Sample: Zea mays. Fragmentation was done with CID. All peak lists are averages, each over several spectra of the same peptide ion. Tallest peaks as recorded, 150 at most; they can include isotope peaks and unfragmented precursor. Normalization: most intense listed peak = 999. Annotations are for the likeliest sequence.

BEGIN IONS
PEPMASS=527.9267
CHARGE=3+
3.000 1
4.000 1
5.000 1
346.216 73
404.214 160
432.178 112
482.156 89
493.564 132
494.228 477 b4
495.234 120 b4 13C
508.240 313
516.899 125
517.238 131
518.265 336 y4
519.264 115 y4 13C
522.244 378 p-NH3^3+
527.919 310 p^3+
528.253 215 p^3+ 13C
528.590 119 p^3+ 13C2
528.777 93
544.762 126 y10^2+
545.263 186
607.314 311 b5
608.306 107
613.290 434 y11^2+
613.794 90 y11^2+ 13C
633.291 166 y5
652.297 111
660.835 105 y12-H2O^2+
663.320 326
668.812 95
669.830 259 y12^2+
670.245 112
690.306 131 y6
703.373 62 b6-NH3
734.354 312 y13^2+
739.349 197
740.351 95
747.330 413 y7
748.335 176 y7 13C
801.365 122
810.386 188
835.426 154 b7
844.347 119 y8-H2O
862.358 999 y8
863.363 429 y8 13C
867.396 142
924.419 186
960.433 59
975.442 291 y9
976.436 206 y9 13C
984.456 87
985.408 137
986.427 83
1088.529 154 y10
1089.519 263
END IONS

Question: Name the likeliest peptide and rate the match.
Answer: {"NELHIIDGGDHSFK": "very high, 99%"}

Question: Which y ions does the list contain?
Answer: y4, y5, y6, y7, y8, y9, y10, y11, y12 and y13.

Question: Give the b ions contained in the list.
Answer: b4, b5 and b7.

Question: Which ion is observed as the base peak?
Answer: For m/z 862.358, the assignment is y8: the last 8 residues (DGGDHSFK), charge 1+.